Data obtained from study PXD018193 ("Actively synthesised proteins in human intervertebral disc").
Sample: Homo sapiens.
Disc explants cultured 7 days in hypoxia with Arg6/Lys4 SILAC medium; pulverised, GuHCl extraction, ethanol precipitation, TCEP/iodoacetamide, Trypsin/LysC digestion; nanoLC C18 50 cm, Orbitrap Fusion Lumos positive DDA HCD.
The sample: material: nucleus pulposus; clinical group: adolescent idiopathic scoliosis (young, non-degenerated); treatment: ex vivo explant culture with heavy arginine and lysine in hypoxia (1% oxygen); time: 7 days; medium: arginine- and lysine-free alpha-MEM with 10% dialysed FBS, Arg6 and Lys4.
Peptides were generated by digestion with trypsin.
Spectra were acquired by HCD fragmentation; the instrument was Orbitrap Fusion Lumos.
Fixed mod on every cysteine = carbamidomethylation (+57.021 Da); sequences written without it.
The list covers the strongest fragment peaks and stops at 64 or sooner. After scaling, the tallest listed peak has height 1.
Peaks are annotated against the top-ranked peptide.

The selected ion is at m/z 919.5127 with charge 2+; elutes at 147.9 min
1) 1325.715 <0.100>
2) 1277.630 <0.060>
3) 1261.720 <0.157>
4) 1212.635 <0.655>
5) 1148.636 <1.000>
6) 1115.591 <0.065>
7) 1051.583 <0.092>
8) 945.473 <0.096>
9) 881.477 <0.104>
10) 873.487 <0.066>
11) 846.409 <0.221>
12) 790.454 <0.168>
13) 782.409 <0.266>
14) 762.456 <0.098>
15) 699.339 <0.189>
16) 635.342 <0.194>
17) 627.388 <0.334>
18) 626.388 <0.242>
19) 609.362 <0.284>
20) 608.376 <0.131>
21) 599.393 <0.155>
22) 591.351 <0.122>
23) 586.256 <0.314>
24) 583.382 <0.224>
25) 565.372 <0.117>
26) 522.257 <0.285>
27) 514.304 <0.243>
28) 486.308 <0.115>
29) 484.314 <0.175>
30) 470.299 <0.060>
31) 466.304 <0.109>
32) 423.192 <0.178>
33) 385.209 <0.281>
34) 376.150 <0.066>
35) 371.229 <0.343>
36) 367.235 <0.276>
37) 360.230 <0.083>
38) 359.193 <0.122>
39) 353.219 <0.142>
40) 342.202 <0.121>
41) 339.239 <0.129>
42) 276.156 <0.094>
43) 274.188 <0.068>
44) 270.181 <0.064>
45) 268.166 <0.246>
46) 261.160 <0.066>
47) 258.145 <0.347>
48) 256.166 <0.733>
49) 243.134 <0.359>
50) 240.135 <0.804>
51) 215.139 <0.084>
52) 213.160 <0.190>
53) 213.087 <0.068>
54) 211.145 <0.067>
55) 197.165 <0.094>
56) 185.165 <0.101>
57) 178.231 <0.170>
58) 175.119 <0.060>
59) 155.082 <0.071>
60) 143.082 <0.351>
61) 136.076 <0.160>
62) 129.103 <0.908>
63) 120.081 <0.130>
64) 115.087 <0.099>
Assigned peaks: 276.156: y2+ +EK; 423.192: y3+ +M(ox); 586.256: y4+ +Y; 699.339: y5+ +L; 846.409: y6+ +F; 945.473: y7+ +V; 1115.591: y9+ +GL; 1212.635: y10+ +P; 1325.715: y11+ +L; 143.082: b1+ +(carb)-V; 256.166: b2+ +L; 385.209: b3+ +E; 626.388: b5+ +KL; 129.103: y1-H2O+; 258.145: y2-H2O+; 359.193: y3-CH4SO+; 522.257: y4-CH4SO+; 635.342: y5-CH4SO+; 782.409: y6-CH4SO+; 881.477: y7-CH4SO+; 1051.583: y9-CH4SO+; 1148.636: y10-CH4SO+; 1261.720: y11-CH4SO+; 608.376: b5-H2O+; 609.362: b5-NH3+; 762.456: b7-H2O+; 115.087: a1+; 268.166: internal LPG; 270.181: internal GLV; 339.239: internal KLP; 353.219: internal LEK-H2O; 360.230: internal LVF; 367.235: internal PGLV; 371.229: internal LEK; 484.314: internal LEKL; 514.304: internal PGLVF; 627.388: internal PGLVFL; 120.081: imm. F; 136.076: imm. Y
Rank 1: (carb)-VLEKLPGLVFLYM(ox)EK, probable, 85%
PTMs: carbamylation on the N-terminus and oxidation on M13
Molecular formula: C87H140N18O23S
Monoisotopic mass: 1837.0059 Da
Precursor error: +2.7 ppm
Explained intensity: 73%
Cleavages seen: 12 of 14
Protein: Prolargin (PRELP, P51888)
Residues: 145-159
Taxon: Homo sapiens
Order not shown by the fragments: G7-L8, E14-K15